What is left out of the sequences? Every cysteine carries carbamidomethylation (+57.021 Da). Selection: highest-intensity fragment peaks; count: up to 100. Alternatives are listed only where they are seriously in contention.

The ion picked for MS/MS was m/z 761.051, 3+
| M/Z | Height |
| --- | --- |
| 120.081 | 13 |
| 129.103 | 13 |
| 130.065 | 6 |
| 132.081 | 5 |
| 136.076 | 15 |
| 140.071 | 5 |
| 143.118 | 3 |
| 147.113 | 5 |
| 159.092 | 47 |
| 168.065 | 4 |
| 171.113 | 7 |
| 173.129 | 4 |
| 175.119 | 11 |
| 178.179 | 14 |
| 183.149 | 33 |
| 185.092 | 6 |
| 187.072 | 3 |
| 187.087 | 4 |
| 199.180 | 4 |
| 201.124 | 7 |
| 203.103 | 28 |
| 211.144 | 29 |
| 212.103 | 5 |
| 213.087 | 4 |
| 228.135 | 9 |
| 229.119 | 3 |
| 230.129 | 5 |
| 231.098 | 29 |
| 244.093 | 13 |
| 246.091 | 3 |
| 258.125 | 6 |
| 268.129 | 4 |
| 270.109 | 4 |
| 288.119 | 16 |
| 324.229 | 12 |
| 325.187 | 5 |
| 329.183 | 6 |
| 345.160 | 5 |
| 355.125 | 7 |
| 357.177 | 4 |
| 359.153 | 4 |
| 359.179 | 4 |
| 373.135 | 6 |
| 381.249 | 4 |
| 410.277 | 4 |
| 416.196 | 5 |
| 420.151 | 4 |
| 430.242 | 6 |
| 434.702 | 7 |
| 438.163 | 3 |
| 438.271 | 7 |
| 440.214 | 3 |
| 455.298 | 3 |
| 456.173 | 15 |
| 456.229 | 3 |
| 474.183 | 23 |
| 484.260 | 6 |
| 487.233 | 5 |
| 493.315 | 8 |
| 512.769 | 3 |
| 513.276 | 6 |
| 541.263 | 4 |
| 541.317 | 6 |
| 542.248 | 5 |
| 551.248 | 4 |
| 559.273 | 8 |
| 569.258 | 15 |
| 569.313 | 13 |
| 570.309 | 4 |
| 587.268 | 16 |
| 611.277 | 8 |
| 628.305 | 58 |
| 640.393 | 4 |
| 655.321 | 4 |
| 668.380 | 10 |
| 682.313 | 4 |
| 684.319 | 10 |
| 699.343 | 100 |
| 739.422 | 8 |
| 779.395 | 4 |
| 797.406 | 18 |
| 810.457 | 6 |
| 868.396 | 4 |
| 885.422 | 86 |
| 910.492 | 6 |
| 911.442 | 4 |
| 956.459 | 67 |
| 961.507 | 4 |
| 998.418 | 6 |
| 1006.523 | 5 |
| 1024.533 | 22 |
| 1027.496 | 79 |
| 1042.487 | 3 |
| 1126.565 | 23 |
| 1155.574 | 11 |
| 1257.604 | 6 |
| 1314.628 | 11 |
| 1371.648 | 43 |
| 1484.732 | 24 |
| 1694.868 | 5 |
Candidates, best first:
- TEGADIPIIGGMVAAWADT(-h2o)PSAR	0.60
- TEGADIPIIGGMVAAWAD(-h2o)TPSAR	0.30
The site of the modification is ambiguous.
Neutral mass: 2280.131 Da
Assignments, assuming the first: 175.12 (y_1); 430.24 (y_4); 513.28 (y_5); 628.31 (y_6); 699.34 (y_7); 885.42 (y_8); 956.46 (y_9); 1027.50 (y_10); 1126.57 (y_11); 1257.60 (y_12); 1314.63 (y_13); 1371.65 (y_14); 1484.73 (y_15); 1694.87 (y_17); 231.10 (b_2); 288.12 (b_3); 359.15 (b_4); 474.18 (b_5); 587.27 (b_6); 684.32 (b_7); 797.41 (b_8); 910.49 (b_9); 1024.53 (b_11); 1155.57 (b_12); 611.28 (y_6-NH3); 682.31 (y_7-NH3); 868.40 (y_8-NH3); 434.70 (y_8-NH3^2); 213.09 (b_2-H2O); 270.11 (b_3-H2O); 456.17 (b_5-H2O); 569.26 (b_6-H2O); 779.40 (b_8-H2O); 1006.52 (b_11-H2O); 203.10 (a_2); 559.27 (a_6); 143.12 (int(IG-CO)); 171.11 (int(IG)); 183.15 (int(IP-CO)); 185.09 (int(PS)); 187.07 (int(EG)); 201.12 (int(DI-CO)); 211.14 (int(IP)); 228.14 (int(IGG)); 229.12 (int(DI)); 230.13 (int(AW-CO)); 244.09 (int(GAD)); 246.09 (int(GGM)); 258.13 (int(AW)); 268.13 (int(T(-h2o)PS)); 324.23 (int(IPI)); 345.16 (int(GGMV)); 357.18 (int(GADI)); 373.14 (int(EGAD)); 381.25 (int(PIIG)); 438.27 (int(PIIGG)); 569.31 (int(PIIGGM)); 159.09 (W immonium)

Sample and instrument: Enzyme: trypsin. The mass spectrometer used was Orbitrap Fusion Lumos, with HCD as the fragmentation method.